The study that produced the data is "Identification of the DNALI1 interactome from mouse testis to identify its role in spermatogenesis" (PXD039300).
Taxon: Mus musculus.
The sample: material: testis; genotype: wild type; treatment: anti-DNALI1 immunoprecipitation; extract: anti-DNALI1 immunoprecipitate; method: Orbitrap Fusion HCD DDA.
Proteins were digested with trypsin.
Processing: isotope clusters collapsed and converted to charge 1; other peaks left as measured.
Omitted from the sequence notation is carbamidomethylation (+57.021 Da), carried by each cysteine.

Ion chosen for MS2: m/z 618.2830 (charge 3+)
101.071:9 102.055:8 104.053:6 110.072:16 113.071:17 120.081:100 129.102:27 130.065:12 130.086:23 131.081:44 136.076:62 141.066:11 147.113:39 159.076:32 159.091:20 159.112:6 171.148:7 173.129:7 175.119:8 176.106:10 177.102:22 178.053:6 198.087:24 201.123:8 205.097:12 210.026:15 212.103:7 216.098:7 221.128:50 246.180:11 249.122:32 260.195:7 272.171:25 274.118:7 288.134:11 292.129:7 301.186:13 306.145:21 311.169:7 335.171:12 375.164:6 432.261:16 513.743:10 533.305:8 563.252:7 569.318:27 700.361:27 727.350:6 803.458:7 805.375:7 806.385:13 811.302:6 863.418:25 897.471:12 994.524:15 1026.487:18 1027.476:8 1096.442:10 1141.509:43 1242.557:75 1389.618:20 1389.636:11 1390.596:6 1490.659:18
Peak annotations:
104.053: immonium M
110.072: immonium H
120.081: immonium F
129.102: y1-H2O
130.086: y1-NH3
131.081: a2
136.076: immonium Y
141.066: b2-H2O
147.113: y1
159.076: b2
159.091: immonium W
177.102: int(GF-CO)
198.087: b3-H2O
205.097: int(GF)
216.098: b3
221.128: int(FT-CO)
246.180: y2
249.122: int(FT)
274.118: int(SGF-H2O)
288.134: int(GFT-H2O)
292.129: int(SGF)
306.145: int(GFT)
432.261: y3
513.743: y7++
569.318: y4
700.361: y5
863.418: y6
1026.487: y7
1141.509: y8
1242.557: y9
1389.636: y10
1490.659: y11
Match: ASGFTFTDYYMHWVK
Estimated probability: 99%
Theoretical neutral mass: 1851.8290 Da; Precursor error: -1.0 ppm; Protein match: Immunoglobulin heavy variable 1-36 (Ighv1-36, A0A0A6YXT2); Species: Mus musculus; Neutral mass: 1851.827 Da